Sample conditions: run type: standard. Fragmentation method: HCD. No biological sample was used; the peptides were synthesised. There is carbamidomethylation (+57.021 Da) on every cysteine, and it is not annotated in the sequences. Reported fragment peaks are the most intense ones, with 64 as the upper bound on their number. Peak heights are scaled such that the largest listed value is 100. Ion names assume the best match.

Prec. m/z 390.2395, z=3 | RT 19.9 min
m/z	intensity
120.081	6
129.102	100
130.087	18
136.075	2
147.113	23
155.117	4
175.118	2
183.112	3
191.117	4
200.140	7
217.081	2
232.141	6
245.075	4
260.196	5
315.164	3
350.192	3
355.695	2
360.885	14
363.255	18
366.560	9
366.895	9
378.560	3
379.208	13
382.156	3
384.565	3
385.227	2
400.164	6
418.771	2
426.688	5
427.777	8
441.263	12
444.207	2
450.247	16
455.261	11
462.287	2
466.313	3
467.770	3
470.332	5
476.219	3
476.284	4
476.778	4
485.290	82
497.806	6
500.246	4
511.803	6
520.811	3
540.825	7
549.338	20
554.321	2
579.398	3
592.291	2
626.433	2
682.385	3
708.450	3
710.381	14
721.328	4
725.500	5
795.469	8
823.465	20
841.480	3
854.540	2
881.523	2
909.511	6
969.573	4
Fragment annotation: 147.113 -> y1; 260.196 -> y2; 470.332 -> y4; 626.433 -> y5; 725.500 -> y6; 363.255 -> y6²⁺; 854.540 -> y7; 427.777 -> y7²⁺; 969.573 -> y8; 485.290 -> y8²⁺; 549.338 -> y9²⁺; 366.560 -> y9³⁺; 200.140 -> b2; 315.164 -> b3; 444.207 -> b4; 350.192 -> b6²⁺; 909.511 -> b8; 455.261 -> b8²⁺; 511.803 -> b9²⁺; 129.102 -> y1-H2O; 130.087 -> y1-NH3; 418.771 -> y7-H2O²⁺; 476.284 -> y8-H2O²⁺; 476.778 -> y8-NH3²⁺; 540.825 -> y9-NH3²⁺; 183.112 -> b2-NH3; 881.523 -> a8; 384.565 -> precursor-NH3³⁺; 217.081 -> int DE-CO; 245.075 -> int DE; 466.313 -> int VRPL; 500.246 -> int DEVR; 366.895 -> y9³⁺ 13C
Ranked matches:
#1 AKDEVRPLLK (99%)
Elemental formula: C52H93N15O15; Calculated mass: 1167.6976 Da; Mass error: -0.8 ppm; Observed mass: 1167.697 Da; Order not shown by the fragments: P7-L8